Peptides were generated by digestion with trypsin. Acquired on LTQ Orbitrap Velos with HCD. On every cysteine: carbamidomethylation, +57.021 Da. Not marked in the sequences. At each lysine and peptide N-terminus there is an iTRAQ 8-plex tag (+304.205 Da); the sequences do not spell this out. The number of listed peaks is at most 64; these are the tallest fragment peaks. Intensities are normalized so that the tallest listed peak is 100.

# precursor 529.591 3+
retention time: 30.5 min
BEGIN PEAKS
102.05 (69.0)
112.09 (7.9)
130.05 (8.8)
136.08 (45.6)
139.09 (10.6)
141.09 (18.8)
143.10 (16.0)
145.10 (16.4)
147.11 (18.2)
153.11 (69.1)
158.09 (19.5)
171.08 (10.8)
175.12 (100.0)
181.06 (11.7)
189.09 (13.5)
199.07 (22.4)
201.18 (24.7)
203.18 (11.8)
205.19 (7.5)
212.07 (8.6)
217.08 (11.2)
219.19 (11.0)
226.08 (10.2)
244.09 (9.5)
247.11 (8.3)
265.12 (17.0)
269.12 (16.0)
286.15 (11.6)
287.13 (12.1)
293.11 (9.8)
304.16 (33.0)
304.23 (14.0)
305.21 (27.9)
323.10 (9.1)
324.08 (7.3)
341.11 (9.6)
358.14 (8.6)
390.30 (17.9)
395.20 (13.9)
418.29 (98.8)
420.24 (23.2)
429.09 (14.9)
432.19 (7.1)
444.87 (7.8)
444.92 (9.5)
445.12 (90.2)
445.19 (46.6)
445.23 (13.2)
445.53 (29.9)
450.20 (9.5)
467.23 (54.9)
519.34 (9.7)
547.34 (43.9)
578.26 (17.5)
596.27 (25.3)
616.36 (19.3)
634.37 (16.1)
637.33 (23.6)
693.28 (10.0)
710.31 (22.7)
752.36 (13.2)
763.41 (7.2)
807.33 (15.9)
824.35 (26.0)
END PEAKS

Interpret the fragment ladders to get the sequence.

At charge 3+, a precursor m/z of 529.591 gives a neutral mass of 1585.751 Da.

y ions: C-terminus first, starting mass water plus a proton (19.018):
y1 175.12: +156.10 = R
y2 304.16: +129.04 = E
y3 467.23: +163.07 = Y
y4 596.27: +129.04 = E
y5 710.31: +114.04 = N
y6 824.35: +114.04 = N
The whole peptide (MH+) lies 762.41 above the last y ion, matching residues not identified by this step

b series, N-terminal end first, starting from the mass of a proton (1.007):
b1 418.29: +417.28 = L/I with the terminal +304.21
b2 547.34: +129.05 = E
b3 634.37: +87.03 = S
b4 763.41: +129.04 = E

The matching sequence is LESENNEYER, which has a calculated mass of 1585.753 Da. Note that the steps do not separate L from I.

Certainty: 99%
Marked peaks: {"175.12": "y1+", "418.29": "b1+", "102.05": "E immonium", "467.23": "y3+", "136.08": "Y immonium", "547.34": "b2+", "304.16": "y2+", "305.21": "cleaved tag", "824.35": "y6+", "596.27": "y4+", "710.31": "y5+", "199.07": "ES-H2O internal", "158.09": "y1-NH3+", "616.36": "b3-H2O+", "390.30": "a1+", "578.26": "y4-H2O+", "265.12": "EY-CO internal", "634.37": "b3+", "807.33": "y6-NH3+", "189.09": "ES-CO internal", "287.13": "y2-NH3+", "286.15": "y2-H2O+", "217.08": "ES internal", "226.08": "EN-H2O internal", "693.28": "y5-NH3+", "293.11": "EY internal", "519.34": "a2+", "244.09": "EN internal", "450.20": "y3-NH3+", "358.14": "ENN internal", "112.09": "R-NH3 immonium", "763.41": "b4+"}